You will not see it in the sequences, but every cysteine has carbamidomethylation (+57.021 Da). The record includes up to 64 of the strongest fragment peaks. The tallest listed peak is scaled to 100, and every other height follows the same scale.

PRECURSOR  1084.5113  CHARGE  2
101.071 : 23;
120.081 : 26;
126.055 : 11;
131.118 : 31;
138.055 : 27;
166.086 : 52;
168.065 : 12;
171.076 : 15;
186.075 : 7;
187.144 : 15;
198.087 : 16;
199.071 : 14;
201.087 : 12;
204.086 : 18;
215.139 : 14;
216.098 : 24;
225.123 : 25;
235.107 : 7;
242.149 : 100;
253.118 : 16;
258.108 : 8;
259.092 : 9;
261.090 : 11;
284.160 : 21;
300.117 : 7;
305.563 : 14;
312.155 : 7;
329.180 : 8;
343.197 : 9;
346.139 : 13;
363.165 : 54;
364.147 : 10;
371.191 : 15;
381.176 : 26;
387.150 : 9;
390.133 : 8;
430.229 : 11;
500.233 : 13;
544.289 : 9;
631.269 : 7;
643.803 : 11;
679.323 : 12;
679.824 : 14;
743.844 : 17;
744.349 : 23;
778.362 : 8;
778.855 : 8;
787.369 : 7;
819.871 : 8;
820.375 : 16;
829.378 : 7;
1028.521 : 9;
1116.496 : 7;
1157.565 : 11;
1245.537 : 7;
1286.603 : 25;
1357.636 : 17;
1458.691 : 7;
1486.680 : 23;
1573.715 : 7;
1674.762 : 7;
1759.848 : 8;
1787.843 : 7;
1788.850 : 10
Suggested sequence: LQEEMLQREEAESTLQSF - confident
Modifications: none
Formula: C91H146N24O35S
Precursor mass error: -1.0 ppm
Matched intensity: 74%
Bond coverage: 14 of 17
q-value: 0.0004
Protein: Vimentin (Vim, P20152)
Organism: Mus musculus
Neutral mass: 2167.008 Da
Cleavage: one end was not made by the enzyme
Assigned peaks:
101.071: imm Q
120.081: imm F
166.086: y1
187.144: internal TL-CO
198.087: internal QS-H2O
201.087: internal EA
215.139: internal TL
216.098: internal QS
225.123: b2-NH3
235.107: y2-H2O
242.149: b2
253.118: y2
258.108: internal QE
259.092: internal EE
261.090: internal EM
329.180: internal LQS
343.197: a3
363.165: y3-H2O
364.147: y3-NH3
371.191: b3
381.176: y3
387.150: internal QEE
390.133: internal EEM
430.229: internal STLQ
500.233: b4
631.269: b5
643.803: b10++
679.323: b11++
679.824: b11++ isotope
743.844: b12++
744.349: b12++ isotope
778.362: b13-H2O++
829.378: b14-NH3++
1028.521: b8
1157.565: b9
1286.603: b10
1357.636: b11
1458.691: a12
1486.680: b12
1573.715: b13
1674.762: b14
1759.848: a15
1787.843: b15
1788.850: b15 isotope

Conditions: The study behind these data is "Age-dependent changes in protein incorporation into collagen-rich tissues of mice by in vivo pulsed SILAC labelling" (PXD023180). Taxon: Mus musculus. Conditions of this sample: treatment: pulsed SILAC heavy lysine diet. The digesting enzyme was trypsin. Peptide fragmentation: HCD.